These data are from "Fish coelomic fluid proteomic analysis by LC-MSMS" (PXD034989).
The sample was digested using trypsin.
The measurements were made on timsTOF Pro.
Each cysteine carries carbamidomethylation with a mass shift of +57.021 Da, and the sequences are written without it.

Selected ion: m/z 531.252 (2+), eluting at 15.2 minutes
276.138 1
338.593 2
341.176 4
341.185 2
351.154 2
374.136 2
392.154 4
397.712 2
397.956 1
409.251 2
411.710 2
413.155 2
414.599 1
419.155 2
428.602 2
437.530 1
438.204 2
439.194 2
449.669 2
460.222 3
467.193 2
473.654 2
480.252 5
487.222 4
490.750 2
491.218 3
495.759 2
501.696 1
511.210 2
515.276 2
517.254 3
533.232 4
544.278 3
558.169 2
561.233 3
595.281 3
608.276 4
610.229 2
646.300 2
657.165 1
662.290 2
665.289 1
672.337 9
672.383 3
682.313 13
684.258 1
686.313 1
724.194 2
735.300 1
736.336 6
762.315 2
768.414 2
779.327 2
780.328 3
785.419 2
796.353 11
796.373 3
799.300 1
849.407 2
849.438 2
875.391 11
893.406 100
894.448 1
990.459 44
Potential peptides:
  APPNSDFTGR - 0.99
PTMs: none
Elemental formula: C45H68N14O16
Calculated monoisotopic mass: 1060.4938 Da
Neutral mass: 1060.489 Da
Order not fixed by the main ion series: F7-R10
Marked peaks: 480.252 y4 | 595.281 y5 | 682.313 y6 | 796.353 y7 | 893.406 y8 | 990.459 y9 | 665.289 y6-NH3 | 779.327 y7-NH3 | 875.391 y8-H2O | 438.204 y8-H2O++ | 487.222 y9-NH3++ | 511.210 internal PPNSD